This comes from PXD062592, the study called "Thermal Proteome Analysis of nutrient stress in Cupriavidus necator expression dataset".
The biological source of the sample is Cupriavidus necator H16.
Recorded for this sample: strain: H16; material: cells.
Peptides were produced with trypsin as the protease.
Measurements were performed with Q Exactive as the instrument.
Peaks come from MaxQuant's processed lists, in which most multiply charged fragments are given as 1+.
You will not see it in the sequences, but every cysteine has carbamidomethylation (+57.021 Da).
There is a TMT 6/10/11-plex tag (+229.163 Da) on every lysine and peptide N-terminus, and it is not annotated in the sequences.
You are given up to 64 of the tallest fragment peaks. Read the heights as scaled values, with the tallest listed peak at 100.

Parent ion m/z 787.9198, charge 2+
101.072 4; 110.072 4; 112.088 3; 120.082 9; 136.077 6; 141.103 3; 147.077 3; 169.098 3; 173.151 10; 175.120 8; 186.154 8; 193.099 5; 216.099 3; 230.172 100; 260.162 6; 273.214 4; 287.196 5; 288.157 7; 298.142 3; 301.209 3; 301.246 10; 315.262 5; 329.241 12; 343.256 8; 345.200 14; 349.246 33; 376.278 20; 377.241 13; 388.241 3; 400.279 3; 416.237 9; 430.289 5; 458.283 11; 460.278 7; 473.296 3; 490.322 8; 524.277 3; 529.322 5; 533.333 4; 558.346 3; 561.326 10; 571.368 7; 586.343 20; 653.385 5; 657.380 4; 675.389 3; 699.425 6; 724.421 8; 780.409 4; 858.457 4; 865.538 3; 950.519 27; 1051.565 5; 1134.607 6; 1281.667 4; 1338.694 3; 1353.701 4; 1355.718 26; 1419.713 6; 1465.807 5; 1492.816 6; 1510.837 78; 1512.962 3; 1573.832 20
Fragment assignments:
whole tag 230.172
a1 349.246
y6 950.519
y1 376.278
b1 377.241
b3-CH4SO 561.326
imm(F) 120.082
y4 724.421
y2 490.322
b2-CH4SO 460.278
imm(Y) 136.077
y8-CH4SO 1134.607
y3 653.385
y7 1051.565
b6-CH4SO 858.457
int. PEA 298.142
b2 524.277
y2-NH3 473.296
Top hit: FM(ox)TPEAYNK (prob. 99%)
Modifications: oxidation on M2; Molecular formula: C66[13C]8H113N13[15N]2O20S; Theoretical neutral mass: 1573.8216 Da; Precursor error: +2.2 ppm; Explained intensity: 42%; Cleavages seen: 7 of 8; Source protein: Ysc84 actin-binding domain-containing protein (H16_A0495, Q0KEC6); Location: 125-133; Termini: one end was not made by the enzyme; Residues the ladder does not order: P4-E5